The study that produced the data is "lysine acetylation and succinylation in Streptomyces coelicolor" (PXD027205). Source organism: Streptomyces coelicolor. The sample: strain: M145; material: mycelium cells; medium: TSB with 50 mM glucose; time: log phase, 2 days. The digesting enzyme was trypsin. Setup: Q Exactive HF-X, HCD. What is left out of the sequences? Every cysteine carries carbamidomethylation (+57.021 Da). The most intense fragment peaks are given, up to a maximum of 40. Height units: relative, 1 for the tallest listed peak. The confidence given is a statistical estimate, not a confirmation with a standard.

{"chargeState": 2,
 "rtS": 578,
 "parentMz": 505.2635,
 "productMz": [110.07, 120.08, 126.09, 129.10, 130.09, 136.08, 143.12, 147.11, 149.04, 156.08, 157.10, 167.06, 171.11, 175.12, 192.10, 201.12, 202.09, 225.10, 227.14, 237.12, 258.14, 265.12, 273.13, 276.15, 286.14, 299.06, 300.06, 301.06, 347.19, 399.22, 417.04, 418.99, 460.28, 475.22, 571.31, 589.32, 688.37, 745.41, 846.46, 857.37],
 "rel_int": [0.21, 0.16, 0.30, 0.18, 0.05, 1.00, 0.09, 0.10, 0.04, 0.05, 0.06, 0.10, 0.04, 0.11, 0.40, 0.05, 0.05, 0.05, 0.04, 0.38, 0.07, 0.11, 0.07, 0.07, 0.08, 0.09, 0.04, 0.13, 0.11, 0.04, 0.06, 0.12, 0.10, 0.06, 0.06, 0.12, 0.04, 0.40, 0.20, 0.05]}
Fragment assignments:
y1 +K 147.11
y2 +E 276.15
y3 +A 347.19
y4 +L 460.28
y5 +E 589.32
y7 +GV 745.41
y8 +T 846.46
b2 +YT 265.12
y1-H2O 129.10
y1-NH3 130.09
y2-H2O 258.14
y5-H2O 571.31
a2 237.12
int GV 157.10
int GVE 286.14
Imm-Y 136.08
Top hit: YTGVELAEK (confidence 99%)
Chemical formula: C45H72N10O16
Backbone bonds with an ion: 7 of 8
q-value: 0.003
Source protein: D-3-phosphoglycerate dehydrogenase (serA, Q9Z564)
Measured neutral mass: 1008.512 Da
Order not shown by the fragments: G3-V4